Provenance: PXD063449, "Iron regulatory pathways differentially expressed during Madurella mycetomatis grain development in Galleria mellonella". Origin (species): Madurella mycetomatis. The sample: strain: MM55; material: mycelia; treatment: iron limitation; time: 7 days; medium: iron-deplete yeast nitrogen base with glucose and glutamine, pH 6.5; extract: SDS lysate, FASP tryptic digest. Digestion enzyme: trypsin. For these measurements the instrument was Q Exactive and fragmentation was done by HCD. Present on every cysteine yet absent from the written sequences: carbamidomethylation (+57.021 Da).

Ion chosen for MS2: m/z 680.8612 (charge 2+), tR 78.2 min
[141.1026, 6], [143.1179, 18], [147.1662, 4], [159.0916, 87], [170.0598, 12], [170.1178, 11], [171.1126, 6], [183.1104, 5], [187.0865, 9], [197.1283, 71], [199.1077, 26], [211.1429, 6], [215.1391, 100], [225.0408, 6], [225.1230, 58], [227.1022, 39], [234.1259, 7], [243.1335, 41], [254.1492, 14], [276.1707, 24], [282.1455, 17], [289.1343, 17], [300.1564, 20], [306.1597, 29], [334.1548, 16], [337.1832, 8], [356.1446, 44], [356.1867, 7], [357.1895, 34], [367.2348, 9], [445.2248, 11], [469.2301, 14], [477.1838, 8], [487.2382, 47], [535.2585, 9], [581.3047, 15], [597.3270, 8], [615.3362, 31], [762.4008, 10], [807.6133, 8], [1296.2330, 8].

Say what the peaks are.
487.24: y4+
615.34: y5+
762.40: y6+
243.13: b2+
300.16: b3+
469.23: y4-H2O+
597.33: y5-H2O+
225.12: b2-H2O+
282.15: b3-H2O+
581.30: b5-H2O+
215.14: a2+
143.12: internal IG-CO
171.11: internal IG
199.11: internal PE-CO
227.10: internal PE
276.17: internal FK
306.16: internal WF-CO
334.15: internal WF
356.14: internal PEE
357.19: internal GLW
159.09: imm. W

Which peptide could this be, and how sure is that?
EIGLWFKPEEL
Match probability: 99%
Alternative assignments: -

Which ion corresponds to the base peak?
Ion: a2+. m/z: 215.1391. Corresponds to the first 2 residues (EI), charge 1+, minus CO.